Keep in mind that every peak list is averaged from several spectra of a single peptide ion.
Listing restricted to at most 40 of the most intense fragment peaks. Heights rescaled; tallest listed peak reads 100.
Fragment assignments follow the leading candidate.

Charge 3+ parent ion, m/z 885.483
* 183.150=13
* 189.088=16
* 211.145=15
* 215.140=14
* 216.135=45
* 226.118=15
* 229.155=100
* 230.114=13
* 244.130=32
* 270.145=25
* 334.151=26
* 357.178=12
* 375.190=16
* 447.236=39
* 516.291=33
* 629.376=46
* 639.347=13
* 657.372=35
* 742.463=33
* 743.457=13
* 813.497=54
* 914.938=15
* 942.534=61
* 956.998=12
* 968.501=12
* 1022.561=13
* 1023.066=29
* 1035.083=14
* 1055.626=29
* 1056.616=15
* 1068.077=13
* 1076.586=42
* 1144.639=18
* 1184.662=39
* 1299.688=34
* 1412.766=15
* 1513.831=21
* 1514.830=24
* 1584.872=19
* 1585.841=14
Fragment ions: b2 at 189.09; internal-TL at 215.14; internal-SK at 216.14; b3-H2O at 270.15; b4-H2O at 357.18; b4 at 375.19; y4 at 516.29; y5 at 629.38; internal-PDINKA at 639.35; y6 at 742.46; y6 M+1 at 743.46; y7 at 813.50; y8 at 942.53; b18++ at 957.00; y9 at 1055.63; y9 M+1 at 1056.62; y19-NH3++ at 1068.08; y19++ at 1076.59; y10 at 1184.66; y11 at 1299.69; y12 at 1412.77; y13 at 1513.83; y13 M+1 at 1514.83; y14 at 1584.87
Putative peptide: TSVSKPDINKATLDELEALLNINR, probability 0.99
Modified residues: none; Chemical formula: C114H196N32O40; Monoisotopic mass: 2653.4287 Da; Backbone bonds with an ion: 14 of 23

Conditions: The sample under study is from Escherichia coli. Ions fragmented via HCD.